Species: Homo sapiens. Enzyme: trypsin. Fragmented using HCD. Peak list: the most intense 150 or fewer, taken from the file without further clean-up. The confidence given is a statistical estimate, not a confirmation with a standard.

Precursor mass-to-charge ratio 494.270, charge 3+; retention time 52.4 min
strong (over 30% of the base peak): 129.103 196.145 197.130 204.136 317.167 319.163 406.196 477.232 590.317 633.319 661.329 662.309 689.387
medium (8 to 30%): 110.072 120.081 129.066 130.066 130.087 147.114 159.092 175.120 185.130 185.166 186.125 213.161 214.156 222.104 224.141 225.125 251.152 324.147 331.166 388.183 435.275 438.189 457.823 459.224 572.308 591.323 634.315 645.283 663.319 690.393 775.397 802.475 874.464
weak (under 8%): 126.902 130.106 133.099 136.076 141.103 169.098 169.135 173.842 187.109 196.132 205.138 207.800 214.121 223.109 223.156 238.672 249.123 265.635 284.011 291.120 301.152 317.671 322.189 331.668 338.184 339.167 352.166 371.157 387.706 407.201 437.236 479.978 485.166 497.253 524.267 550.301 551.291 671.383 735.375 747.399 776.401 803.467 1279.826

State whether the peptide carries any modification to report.
Yes, it carries deamidation on N11.

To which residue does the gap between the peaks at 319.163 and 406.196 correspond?
Observed difference: 87.033. Matching residue: serine (S). Residue mass: 87.032.

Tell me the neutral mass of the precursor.
Multiplying (m/z − 1.00728) by 3 gives a neutral mass of 1479.788 Da.

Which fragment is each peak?
147.114 y1+, 204.136 y2+, 319.163 y3+, 406.196 y4+, 477.232 y5+, 590.317 y6+, 689.387 y7+, 802.475 y8+, 129.103 y1-H2O+, 130.087 y1-NH3+, 186.125 y2-H2O+, 187.109 y2-NH3+, 301.152 y3-H2O+, 388.183 y4-H2O+, 459.224 y5-H2O+, 572.308 y6-H2O+, 671.383 y7-H2O+, 224.141 b2-H2O+, 225.125 b2-NH3+, 338.184 b3-H2O+, 339.167 b3-NH3+, 524.267 b4-H2O+, 661.329 b5-H2O+, 662.309 b5-NH3+, 331.166 b5-H2O++, 775.397 b6-NH3+, 387.706 b6-H2O++, 874.464 b7-NH3+, 214.156 a2+, 185.130 LA internal, 185.166 LV-CO internal, 213.161 LV internal, 223.156 HL-CO internal, 251.152 HL internal, 324.147 WH internal, 438.189 NWH internal, 110.072 immonium H, 159.092 immonium W, 130.106 y1-H2O+ M+1, 205.138 y2+ M+1, 331.668 b5-H2O++ M+1, 407.201 y4+ M+1, 591.323 y6+ M+1, 690.393 y7+ M+1, 776.401 b6-NH3+ M+1

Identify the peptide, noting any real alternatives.
1. QINWHLVLASN[Deamidated]GK: 0.99